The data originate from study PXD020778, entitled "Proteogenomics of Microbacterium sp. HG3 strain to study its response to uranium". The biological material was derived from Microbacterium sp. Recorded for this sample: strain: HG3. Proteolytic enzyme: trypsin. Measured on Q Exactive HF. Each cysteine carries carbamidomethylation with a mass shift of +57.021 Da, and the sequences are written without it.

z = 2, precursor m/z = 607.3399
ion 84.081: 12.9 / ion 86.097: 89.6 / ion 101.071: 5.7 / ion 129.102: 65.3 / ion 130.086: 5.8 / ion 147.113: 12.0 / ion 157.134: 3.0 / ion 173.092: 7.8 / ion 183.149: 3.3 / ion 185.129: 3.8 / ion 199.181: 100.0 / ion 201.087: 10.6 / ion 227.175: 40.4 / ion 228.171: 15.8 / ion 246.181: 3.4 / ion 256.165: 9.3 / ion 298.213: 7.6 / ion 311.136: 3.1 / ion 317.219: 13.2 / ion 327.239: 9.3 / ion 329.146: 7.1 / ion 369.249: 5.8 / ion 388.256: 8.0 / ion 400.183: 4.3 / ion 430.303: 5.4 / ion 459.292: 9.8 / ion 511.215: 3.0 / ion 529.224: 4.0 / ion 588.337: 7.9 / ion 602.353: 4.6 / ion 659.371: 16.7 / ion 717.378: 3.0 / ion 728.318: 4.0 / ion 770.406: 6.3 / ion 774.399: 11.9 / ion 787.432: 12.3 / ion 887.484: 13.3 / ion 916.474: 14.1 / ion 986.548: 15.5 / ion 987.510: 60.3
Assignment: LIAEQAEAAGIK (confidence 0.90)
PTMs: none | Intensity explained: 83% | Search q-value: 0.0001 | Residues the ladder does not order: G10-I11
Ion assignments: immonium K-NH3 (84.081) | immonium L/I (86.097) | immonium Q (101.071) | y1-H2O (129.102) | y1-NH3 (130.086) | y1 (147.113) | IA-CO internal (157.134) | AE-CO internal (173.092) | IA internal (185.129) | a2 (199.181) | AE internal (201.087) | b2 (227.175) | b3 (298.213) | AEQ-H2O internal (311.136) | y3 (317.219) | AEQ internal (329.146) | y4 (388.256) | AEQA internal (400.183) | y5 (459.292) | y6 (588.337) | y7 (659.371) | y8-NH3 (770.406) | y8 (787.432) | y9 (916.474) | y10 (987.510)